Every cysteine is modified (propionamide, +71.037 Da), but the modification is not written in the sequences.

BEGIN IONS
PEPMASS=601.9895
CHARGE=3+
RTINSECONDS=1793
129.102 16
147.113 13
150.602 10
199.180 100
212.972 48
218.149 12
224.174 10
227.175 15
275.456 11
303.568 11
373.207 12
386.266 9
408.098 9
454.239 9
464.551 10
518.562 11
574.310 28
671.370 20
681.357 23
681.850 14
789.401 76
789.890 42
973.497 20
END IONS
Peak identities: y1 +K at 147.11, y2 +A at 218.15, y5 +EQV at 574.31, y6 +P at 671.37, y8 +CK at 973.50, y12^2 at 681.36, y14^2 +SE at 789.40, b2 +LI at 227.18, y1-H2O at 129.10, y3-NH3^2 at 150.60, a2 at 199.18
Best hit: LISETTSVCKPEQVAK
Probability correct: 0.90
Modifications: only the fixed ones | Explained intensity: 63% | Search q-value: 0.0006 | Protein's organism: Bos taurus

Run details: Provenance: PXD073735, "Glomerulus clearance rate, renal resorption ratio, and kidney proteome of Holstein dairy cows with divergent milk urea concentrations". Organism: Bos taurus. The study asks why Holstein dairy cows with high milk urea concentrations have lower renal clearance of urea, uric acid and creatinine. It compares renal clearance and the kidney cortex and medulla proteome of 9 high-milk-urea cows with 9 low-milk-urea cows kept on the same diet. Experimental condition: strain: German Holstein; material: kidney cortex and medulla; medium: total mixed ration, 15% crude protein. For digestion, trypsin was used. Note that the instrument was Q Exactive HF.